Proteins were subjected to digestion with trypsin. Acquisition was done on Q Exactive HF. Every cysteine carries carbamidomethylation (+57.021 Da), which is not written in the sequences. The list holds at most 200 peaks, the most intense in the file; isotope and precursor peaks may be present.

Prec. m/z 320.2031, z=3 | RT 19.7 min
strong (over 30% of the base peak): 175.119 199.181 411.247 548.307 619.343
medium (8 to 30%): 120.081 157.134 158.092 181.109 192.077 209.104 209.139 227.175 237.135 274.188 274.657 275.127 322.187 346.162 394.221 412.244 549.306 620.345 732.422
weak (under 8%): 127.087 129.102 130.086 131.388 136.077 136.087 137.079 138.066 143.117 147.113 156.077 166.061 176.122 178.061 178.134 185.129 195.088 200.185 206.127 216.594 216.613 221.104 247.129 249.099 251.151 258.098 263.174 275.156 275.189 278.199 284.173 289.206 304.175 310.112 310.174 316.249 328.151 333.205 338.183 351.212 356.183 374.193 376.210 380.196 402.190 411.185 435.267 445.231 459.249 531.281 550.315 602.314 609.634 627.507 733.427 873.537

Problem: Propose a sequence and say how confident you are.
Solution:
* ILLAHHVR | 0.99

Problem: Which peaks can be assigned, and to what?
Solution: 157.134 [int(LA-CO)], 158.092 [y1-NH3], 175.119 [y1], 176.122 [y1 isotope], 181.109 [int(AH-CO)], 185.129 [int(LA)], 199.181 [a2], 200.185 [a2 isotope], 206.127 [y3++], 209.104 [int(AH)], 209.139 [int(HV-CO)], 227.175 [b2], 237.135 [int(HV)], 247.129 [int(HH-CO)], 274.188 [y2], 274.657 [y4++], 275.127 [int(HH)], 275.156 [y4++ isotope], 310.174 [y5++], 322.187 [int(LAH)], 346.162 [int(AHH)], 374.193 [int(HHV)], 394.221 [y3-NH3], 411.247 [y3], 445.231 [int(AHHV)], 459.249 [int(LAHH)], 531.281 [y4-NH3], 548.307 [y4], 549.306 [y4 isotope], 602.314 [y5-NH3], 619.343 [y5], 620.345 [y5 isotope], 732.422 [y6], 733.427 [y6 isotope]

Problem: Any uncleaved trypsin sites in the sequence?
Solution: Missed sites: 0.

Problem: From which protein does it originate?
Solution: NAD-capped RNA hydrolase NudC (nudC, B4EYT9, Proteus mirabilis), residues 142 to 149.